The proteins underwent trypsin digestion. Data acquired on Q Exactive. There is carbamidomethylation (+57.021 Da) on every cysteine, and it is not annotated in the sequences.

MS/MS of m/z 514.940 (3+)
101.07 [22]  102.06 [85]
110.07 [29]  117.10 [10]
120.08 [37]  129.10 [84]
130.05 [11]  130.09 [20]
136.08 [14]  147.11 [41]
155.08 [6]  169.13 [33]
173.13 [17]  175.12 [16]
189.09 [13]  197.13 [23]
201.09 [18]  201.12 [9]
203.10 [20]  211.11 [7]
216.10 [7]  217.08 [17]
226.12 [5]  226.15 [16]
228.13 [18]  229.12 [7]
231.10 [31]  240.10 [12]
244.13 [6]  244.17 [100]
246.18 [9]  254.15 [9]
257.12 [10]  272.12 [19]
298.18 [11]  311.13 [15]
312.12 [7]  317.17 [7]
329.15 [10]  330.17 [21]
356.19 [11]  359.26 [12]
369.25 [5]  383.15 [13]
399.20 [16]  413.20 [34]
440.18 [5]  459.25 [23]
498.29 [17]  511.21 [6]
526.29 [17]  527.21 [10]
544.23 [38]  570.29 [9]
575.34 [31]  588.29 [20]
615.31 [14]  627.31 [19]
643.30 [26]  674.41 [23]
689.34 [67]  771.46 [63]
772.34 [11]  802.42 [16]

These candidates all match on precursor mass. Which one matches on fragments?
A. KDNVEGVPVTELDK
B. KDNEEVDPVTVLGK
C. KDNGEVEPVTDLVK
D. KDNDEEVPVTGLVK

Chosen: C (KDNGEVEPVTDLVK). Matched ions (b and y): 3 for A, 2 for B, 9 for C and 4 for D.

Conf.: 99%
Fragment ions:
- Imm-E, 102.06
- y1-H2O, 129.10
- y1-NH3, 130.09
- y1, 147.11
- b2-H2O, 226.12
- b2, 244.13
- y2, 246.18
- int PVT, 298.18
- int TDL, 330.17
- y3, 359.26
- int PVTD, 413.20
- int PVTDL, 526.29
- b5-NH3, 527.21
- b5, 544.23
- y5, 575.34
- a6, 615.31
- b6, 643.30
- y7, 771.46
- b7, 772.34
Further peaks fit a co-eluting peptide: VQQAEALITESQPK [z=3] - b2 228.13, y2 244.17, b3 356.19, y4 459.25, y5 588.29, b6 627.31, y6 689.34